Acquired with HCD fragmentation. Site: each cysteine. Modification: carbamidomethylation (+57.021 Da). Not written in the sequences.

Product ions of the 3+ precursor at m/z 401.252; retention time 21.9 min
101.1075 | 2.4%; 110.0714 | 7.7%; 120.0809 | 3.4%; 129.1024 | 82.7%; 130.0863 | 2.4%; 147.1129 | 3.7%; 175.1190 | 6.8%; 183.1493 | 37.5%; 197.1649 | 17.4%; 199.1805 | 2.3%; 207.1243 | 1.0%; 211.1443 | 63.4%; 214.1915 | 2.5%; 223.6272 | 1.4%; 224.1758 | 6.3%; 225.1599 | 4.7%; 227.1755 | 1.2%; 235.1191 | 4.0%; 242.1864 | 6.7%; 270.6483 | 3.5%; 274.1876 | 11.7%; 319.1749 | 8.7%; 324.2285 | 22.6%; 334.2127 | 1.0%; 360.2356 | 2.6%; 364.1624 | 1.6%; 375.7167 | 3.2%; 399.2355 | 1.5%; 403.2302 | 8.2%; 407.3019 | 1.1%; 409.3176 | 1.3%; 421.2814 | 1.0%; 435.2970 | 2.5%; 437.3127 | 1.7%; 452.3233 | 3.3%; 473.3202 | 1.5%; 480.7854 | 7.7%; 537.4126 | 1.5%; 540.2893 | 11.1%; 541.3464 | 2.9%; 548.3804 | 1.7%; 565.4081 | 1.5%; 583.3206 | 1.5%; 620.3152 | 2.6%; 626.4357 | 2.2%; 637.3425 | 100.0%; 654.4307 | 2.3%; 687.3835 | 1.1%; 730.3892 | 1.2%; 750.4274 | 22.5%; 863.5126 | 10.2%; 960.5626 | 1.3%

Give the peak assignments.
y1	175.1190
y2	274.1876
y3	403.2302
y4	540.2893
y4 2+	270.6483
y5	637.3425
y5 2+	319.1749
y6	750.4274
y6 2+	375.7167
y7	863.5126
y8	960.5626
y8 2+	480.7854
b2	242.1864
b4	452.3233
b5	565.4081
y5-NH3	620.3152
b2-H2O	224.1758
b2-NH3	225.1599
b4-NH3	435.2970
b5-NH3	548.3804
a1	101.1075
a2	214.1915
a5	537.4126
internal LP-CO	183.1493
internal LL-CO	199.1805
internal PH-CO	207.1243
internal LP	211.1443
internal LL	227.1755
internal PH	235.1191
internal LPL	324.2285
internal PHE	364.1624
internal PLLP	421.2814
internal LPLL	437.3127
internal PLLPHE	687.3835
H immonium	110.0714

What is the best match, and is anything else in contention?
KLPLLPHEVR
Probability: 0.99